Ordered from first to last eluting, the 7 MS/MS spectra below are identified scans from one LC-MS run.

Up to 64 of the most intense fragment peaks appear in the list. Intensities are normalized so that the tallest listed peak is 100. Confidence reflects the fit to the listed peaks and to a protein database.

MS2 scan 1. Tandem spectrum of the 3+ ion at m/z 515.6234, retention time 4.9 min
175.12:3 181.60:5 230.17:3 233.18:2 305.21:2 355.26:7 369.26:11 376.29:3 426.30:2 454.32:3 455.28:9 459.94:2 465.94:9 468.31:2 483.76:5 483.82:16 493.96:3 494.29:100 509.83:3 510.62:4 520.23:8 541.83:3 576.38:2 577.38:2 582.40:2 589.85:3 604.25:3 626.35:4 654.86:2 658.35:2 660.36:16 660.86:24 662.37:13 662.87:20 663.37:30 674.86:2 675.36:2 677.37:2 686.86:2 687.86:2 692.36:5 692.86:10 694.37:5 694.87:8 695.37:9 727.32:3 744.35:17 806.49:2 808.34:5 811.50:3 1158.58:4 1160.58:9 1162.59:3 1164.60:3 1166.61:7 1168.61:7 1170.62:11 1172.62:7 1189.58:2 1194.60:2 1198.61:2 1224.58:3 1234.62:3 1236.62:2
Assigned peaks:
* 175.12 = y1
* 808.34 = y6
* 369.26 = b1^2
* 468.31 = b3^2
* 541.83 = b4^2
* 744.35 = y6-CH4SO
* 494.29 = precursor-CH4SO^3
* 305.21 = tag ion
Candidate sequences:
1. [TMTpro]-K[TMTpro]PTM[Oxidation]C[Carbamidomethyl]QR (90%)
Mass error: +1.5 ppm
Bond coverage: 4 of 6
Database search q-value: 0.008
Organism: Mus musculus

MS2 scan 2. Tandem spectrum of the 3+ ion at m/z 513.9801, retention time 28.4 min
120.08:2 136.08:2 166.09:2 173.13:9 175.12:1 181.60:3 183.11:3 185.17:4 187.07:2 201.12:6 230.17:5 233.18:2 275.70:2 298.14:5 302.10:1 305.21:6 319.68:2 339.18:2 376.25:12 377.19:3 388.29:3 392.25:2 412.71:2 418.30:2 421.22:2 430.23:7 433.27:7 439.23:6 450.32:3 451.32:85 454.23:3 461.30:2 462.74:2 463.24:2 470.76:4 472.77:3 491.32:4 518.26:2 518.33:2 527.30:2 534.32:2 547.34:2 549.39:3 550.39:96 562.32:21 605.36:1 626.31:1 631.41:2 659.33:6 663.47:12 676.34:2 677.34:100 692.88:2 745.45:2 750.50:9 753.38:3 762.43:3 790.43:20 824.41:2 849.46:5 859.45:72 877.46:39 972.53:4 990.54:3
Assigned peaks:
* 451.32 = y1
* 550.39 = y2
* 275.70 = y2^2
* 663.47 = y3
* 750.50 = y4
* 376.25 = b1
* 433.27 = b2
* 562.32 = b3
* 677.34 = b4
* 790.43 = b5
* 877.46 = b6
* 990.54 = b7
* 659.33 = b4-H2O
* 859.45 = b6-H2O
* 972.53 = b7-H2O
* 534.32 = a3
* 762.43 = a5
* 849.46 = a6
* 173.13 = int. LS-CO
* 183.11 = int. LS-H2O
* 187.07 = int. GE
* 201.12 = int. LS
* 302.10 = int. GED
* 305.21 = tag ion
Candidate sequences:
1. [TMTpro]-AGEDLSIVK[TMTpro] (99%)
Mass error: +1.3 ppm
Bond coverage: 8 of 8
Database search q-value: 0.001
Organism: Mus musculus

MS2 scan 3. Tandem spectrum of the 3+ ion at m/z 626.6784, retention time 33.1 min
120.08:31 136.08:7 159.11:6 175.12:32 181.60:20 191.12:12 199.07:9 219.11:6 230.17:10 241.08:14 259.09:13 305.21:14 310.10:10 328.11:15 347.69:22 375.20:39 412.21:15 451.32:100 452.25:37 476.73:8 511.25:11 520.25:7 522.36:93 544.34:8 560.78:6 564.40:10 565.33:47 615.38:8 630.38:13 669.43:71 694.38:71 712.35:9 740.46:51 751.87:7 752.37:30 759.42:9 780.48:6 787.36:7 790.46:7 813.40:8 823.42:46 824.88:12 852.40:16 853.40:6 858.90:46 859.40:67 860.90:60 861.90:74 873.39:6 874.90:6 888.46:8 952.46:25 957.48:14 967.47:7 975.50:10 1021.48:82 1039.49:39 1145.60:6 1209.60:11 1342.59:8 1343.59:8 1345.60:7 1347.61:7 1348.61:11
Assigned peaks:
* 451.32 = y1
* 522.36 = y2
* 669.43 = y3
* 740.46 = y4
* 452.25 = b1
* 565.33 = b2
* 694.38 = b3
* 823.42 = b4
* 952.46 = b5
* 1039.49 = b6
* 1209.60 = b8
* 630.38 = b3-CH4SO
* 759.42 = b4-CH4SO
* 888.46 = b5-CH4SO
* 975.50 = b6-CH4SO
* 1021.48 = b6-H2O
* 1145.60 = b8-CH4SO
* 191.12 = int. AF-CO
* 219.11 = int. AF
* 241.08 = int. EE-H2O
* 259.09 = int. EE
* 120.08 = imm(F)
* 305.21 = tag ion
Candidate sequences:
1. [TMTpro]-M[Oxidation]LEEESVAFAK[TMTpro] (99%)
Mass error: +1.7 ppm
Bond coverage: 10 of 10
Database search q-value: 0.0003
Organism: Mus musculus

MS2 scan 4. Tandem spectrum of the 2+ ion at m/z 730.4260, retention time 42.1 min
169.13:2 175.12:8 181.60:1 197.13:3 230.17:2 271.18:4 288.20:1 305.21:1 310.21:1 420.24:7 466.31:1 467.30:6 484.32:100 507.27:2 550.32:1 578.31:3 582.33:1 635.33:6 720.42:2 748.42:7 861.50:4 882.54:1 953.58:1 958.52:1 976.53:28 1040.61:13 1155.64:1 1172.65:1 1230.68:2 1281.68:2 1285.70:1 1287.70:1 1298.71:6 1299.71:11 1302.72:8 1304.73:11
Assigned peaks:
* 175.12 = y1
* 288.20 = y2
* 484.32 = y4
* 882.54 = y8
* 953.58 = y9
* 1040.61 = y10
* 420.24 = b1
* 507.27 = b2
* 578.31 = b3
* 635.33 = b4
* 748.42 = b5
* 861.50 = b6
* 976.53 = b7
* 1172.65 = b9
* 271.18 = y2-NH3
* 466.31 = y4-H2O
* 467.30 = y4-NH3
* 582.33 = y5-NH3
* 958.52 = b7-H2O
* 550.32 = a3
* 720.42 = a5
* 169.13 = int. PV-CO
* 197.13 = int. PV
* 310.21 = int. PVL
* 305.21 = tag ion
Candidate sequences:
1. [TMTpro]-DSAGLLDPVLR (99%)
Mass error: +0.5 ppm
Bond coverage: 9 of 10
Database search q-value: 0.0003
Organism: Mus musculus

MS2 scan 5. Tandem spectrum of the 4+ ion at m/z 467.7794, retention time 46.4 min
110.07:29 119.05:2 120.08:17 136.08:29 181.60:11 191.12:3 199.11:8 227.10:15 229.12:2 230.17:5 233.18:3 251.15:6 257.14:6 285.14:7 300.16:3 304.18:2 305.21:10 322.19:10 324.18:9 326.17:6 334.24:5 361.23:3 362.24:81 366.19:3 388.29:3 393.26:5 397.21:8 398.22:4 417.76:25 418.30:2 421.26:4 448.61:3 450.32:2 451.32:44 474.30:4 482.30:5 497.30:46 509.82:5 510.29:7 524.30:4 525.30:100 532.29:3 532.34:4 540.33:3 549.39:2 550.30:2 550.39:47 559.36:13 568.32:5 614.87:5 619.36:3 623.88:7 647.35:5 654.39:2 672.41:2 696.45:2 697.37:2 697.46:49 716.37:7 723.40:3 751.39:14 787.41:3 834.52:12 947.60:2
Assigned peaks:
* 451.32 = y1
* 550.39 = y2
* 697.46 = y3
* 834.52 = y4
* 417.76 = y4^2
* 947.60 = y5
* 474.30 = y5^2
* 509.82 = y6^2
* 559.36 = y7^2
* 623.88 = y8^2
* 672.41 = y9^2
* 448.61 = y9^3
* 362.24 = b1
* 525.30 = b2
* 751.39 = b4
* 614.87 = y8-H2O^2
* 334.24 = a1
* 497.30 = a2
* 723.40 = a4
* 199.11 = int. PE-CO
* 227.10 = int. PE
* 229.12 = int. EV
* 251.15 = int. LH
* 257.14 = int. HF-CO
* 285.14 = int. HF
* 300.16 = int. EVA
* 322.19 = int. ALH
* 326.17 = int. PEV
* 397.21 = int. PEVA
* 398.22 = int. LHF
* 421.26 = int. VALH
* 510.29 = int. PEVAL
* 647.35 = int. PEVALH
* 110.07 = imm(H)
* 120.08 = imm(F)
* 136.08 = imm(Y)
* 305.21 = tag ion
Candidate sequences:
1. [TMTpro]-GYPEVALHFVK[TMTpro] (99%)
Mass error: +1.7 ppm
Bond coverage: 10 of 10
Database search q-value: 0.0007
Organism: Mus musculus

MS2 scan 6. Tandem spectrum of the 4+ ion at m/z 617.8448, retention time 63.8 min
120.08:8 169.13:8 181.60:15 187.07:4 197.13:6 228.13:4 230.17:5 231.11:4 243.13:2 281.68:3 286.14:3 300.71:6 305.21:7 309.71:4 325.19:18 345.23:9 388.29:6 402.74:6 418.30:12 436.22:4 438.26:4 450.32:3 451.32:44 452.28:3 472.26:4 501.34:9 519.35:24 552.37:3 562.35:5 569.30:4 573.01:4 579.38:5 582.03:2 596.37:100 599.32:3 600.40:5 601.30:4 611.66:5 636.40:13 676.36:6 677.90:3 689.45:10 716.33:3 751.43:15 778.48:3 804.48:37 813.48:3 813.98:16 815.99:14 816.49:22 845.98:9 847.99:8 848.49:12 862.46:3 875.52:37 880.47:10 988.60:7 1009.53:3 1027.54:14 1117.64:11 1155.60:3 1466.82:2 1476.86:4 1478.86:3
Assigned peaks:
* 451.32 = y1
* 579.38 = y2
* 636.40 = y3
* 751.43 = y4
* 880.47 = y5
* 1027.54 = y6
* 1155.60 = y7
* 676.36 = y9^2
* 418.30 = b1
* 519.35 = b2
* 689.45 = b4
* 804.48 = b5
* 875.52 = b6
* 988.60 = b7
* 1117.64 = b8
* 562.35 = y2-NH3
* 281.68 = y2-NH3^2
* 862.46 = y5-H2O
* 1009.53 = y6-H2O
* 569.30 = y7-H2O^2
* 501.34 = b2-H2O
* 600.40 = b3-H2O
* 169.13 = int. PV-CO
* 187.07 = int. AD
* 197.13 = int. PV
* 228.13 = int. VQ
* 243.13 = int. LE
* 286.14 = int. VAD
* 325.19 = int. PVQ
* 472.26 = int. PVQF
* 601.30 = int. PVQFE
* 716.33 = int. PVQFED
* 120.08 = imm(F)
* 305.21 = tag ion
Candidate sequences:
1. [TMTpro]-LTVADALEPVQFEDGQK[TMTpro] (99%)
Mass error: +1.8 ppm
Bond coverage: 14 of 16
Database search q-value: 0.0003
Organism: Mus musculus

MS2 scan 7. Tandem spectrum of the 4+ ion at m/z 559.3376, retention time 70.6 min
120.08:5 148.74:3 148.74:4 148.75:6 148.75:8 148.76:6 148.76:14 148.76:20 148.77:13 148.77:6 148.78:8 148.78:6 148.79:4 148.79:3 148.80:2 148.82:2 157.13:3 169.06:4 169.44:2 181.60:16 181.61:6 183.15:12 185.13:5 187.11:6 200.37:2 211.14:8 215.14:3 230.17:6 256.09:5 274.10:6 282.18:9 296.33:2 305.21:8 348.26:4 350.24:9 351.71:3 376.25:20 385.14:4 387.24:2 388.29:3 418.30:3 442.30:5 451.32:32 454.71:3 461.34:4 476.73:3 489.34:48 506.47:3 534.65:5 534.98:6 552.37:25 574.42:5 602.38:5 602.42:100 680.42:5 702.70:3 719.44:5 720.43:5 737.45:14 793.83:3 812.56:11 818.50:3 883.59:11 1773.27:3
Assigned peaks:
* 451.32 = y1
* 552.37 = y2
* 680.42 = y3
* 737.45 = y4
* 376.25 = b1
* 489.34 = b2
* 602.42 = b3
* 812.56 = b5
* 883.59 = b6
* 719.44 = y4-H2O
* 720.43 = y4-NH3
* 818.50 = y5-H2O
* 348.26 = a1
* 461.34 = a2
* 574.42 = a3
* 157.13 = int. LA-CO
* 183.15 = int. LP-CO
* 185.13 = int. LA
* 211.14 = int. LP
* 256.09 = int. GTD-H2O
* 274.10 = int. GTD
* 282.18 = int. PLA
* 305.21 = tag ion
Candidate sequences:
1. [TMTpro]-ALLPLALEGTDVGQTK[TMTpro] (99%)
Mass error: +1.5 ppm
Bond coverage: 9 of 15
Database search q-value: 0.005
Organism: Mus musculus

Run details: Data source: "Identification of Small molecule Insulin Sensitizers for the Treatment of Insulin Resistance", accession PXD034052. The biological material was derived from Mus musculus. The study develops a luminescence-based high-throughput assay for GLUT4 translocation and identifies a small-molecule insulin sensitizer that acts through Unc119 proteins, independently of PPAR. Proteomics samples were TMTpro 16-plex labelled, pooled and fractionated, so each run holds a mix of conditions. Recorded for this sample: multiplex: pooled TMTpro-16plex channels of mixed experimental conditions. Proteolysis was carried out with trypsin. Precursors were fragmented using HCD; instrument: Orbitrap Eclipse.